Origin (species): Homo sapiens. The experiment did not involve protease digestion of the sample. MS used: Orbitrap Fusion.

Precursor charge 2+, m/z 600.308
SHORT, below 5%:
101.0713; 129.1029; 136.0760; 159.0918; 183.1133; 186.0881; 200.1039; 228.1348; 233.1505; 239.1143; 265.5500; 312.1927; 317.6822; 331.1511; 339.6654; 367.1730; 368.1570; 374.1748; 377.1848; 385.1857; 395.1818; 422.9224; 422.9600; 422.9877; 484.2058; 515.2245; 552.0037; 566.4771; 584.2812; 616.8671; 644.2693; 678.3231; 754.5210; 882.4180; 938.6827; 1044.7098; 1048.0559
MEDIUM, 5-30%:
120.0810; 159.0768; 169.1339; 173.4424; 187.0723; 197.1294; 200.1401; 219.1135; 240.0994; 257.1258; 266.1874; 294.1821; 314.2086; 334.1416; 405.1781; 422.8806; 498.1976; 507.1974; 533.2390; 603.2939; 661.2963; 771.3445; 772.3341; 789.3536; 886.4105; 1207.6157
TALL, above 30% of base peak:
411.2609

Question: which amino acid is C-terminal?
V = valine.

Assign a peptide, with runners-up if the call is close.
GEFAQQQPPVV
Conf.: 99%

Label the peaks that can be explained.
101.0713	Q immonium
120.0810	F immonium
159.0768	a2
169.1339	internal-PV-CO
187.0723	b2
197.1294	internal-PV
200.1039	internal-AQ
219.1135	internal-FA
257.1258	internal-QQ
294.1821	internal-PPV
314.2086	y3
334.1416	b3
377.1848	a4
385.1857	internal-QQQ
405.1781	b4
411.2609	y4
515.2245	b5-H2O
533.2390	b5
644.2693	b6-NH3
661.2963	b6
771.3445	b7-H2O
772.3341	b7-NH3
789.3536	b7
886.4105	b8

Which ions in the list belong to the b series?
b2, b3, b4, b5, b6, b7 and b8.

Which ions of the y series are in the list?
y3 and y4.